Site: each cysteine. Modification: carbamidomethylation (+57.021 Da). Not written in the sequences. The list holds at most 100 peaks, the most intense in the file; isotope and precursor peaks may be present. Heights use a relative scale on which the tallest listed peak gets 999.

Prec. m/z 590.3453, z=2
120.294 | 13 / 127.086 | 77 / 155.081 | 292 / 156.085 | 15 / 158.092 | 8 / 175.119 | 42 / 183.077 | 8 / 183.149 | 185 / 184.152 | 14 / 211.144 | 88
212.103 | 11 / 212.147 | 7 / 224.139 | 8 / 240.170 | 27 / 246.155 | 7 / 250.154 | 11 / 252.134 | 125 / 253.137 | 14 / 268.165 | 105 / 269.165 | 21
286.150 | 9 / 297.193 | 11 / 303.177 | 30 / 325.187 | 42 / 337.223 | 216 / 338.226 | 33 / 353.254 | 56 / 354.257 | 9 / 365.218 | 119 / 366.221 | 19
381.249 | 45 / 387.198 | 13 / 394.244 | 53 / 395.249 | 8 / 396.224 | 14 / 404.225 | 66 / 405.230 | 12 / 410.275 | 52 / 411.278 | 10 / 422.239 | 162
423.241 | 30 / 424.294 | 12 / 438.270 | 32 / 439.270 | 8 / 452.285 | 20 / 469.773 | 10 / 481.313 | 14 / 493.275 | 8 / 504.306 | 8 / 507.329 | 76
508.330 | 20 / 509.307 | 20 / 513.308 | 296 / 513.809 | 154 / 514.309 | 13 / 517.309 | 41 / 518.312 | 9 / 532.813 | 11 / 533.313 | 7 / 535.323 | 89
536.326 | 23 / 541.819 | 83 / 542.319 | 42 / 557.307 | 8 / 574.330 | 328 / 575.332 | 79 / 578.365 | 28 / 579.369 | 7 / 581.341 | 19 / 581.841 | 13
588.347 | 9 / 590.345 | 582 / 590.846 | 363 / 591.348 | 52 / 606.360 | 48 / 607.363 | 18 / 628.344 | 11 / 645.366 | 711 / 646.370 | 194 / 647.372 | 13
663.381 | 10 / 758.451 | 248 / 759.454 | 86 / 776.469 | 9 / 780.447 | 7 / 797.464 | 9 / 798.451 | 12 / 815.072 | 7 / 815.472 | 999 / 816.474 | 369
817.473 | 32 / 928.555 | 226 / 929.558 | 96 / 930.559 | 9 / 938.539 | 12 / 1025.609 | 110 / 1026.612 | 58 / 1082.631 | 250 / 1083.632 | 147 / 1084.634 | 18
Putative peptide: PGPLGIAGLTGAR (prob. 99%)
PTMs: none; Chemical formula: C52H90N16O15; Error: -0.9 ppm; Share of listed intensity explained: 96%; Protein match: Collagen alpha-1(III) chain (Col3a1, P13941); Organism: Rattus norvegicus; Observed mass: 1178.676 Da
Fragment ions: 127.086 is a2, 155.081 is b2, 156.085 is b2 isotope, 158.092 is y1-NH3, 175.119 is y1, 183.149 is int PL-CO, 184.152 is int PL-CO isotope, 211.144 is int PL, 212.147 is int PL isotope, 224.139 is a3, 246.155 is y2, 252.134 is b3, 253.137 is b3 isotope, 268.165 is int GPL, 286.150 is y3-NH3, 303.177 is y3, 325.187 is int GPLG, 337.223 is a4, 338.226 is a4 isotope, 365.218 is b4, 366.221 is b4 isotope, 381.249 is int PLGI, 387.198 is y4-NH3, 394.244 is a5, 395.249 is a5 isotope, 404.225 is y4, 405.230 is y4 isotope, 422.239 is b5, 423.241 is b5 isotope, 452.285 is int PLGIA, 504.306 is y11-H2O^2+, 507.329 is a6, 508.330 is a6 isotope, 509.307 is int PLGIAG, 513.308 is y11^2+, 513.809 is y11^2+ isotope, 514.309 is y11^2+ 2nd isotope, 517.309 is y5, 518.312 is y5 isotope, 532.813 is y12-H2O^2+, 533.313 is y12-H2O^2+ isotope, 535.323 is b6, 536.326 is b6 isotope, 541.819 is y12^2+, 542.319 is y12^2+ isotope, 557.307 is y6-NH3, 574.330 is y6, 575.332 is y6 isotope, 578.365 is a7, 579.369 is a7 isotope, 581.341 is prec-H2O^2+, 581.841 is prec-H2O^2+ isotope, 588.347 is b7-H2O, 590.345 is prec^2+, 590.846 is prec^2+ isotope, 591.348 is prec^2+ 2nd isotope, 606.360 is b7, 607.363 is b7 isotope, 628.344 is y7-NH3, 645.366 is y7, 646.370 is y7 isotope, 647.372 is y7 2nd isotope, 663.381 is b8, 758.451 is y8, 759.454 is y8 isotope, 776.469 is b9, 797.464 is y9-H2O, 798.451 is y9-NH3, 815.472 is y9, 816.474 is y9 isotope, 817.473 is y9 2nd isotope, 928.555 is y10, 929.558 is y10 isotope, 930.559 is y10 2nd isotope, 1025.609 is y11, 1026.612 is y11 isotope, 1082.631 is y12, 1083.632 is y12 isotope, 1084.634 is y12 2nd isotope

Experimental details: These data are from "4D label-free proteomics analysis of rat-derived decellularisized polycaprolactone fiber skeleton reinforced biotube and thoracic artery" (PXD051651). The sample derives from Rattus norvegicus. Sample details: material: decellularized polycaprolactone fiber reinforced biotube. Cleavage enzyme: trypsin. Mass spectrometer Orbitrap Fusion, fragmentation HCD.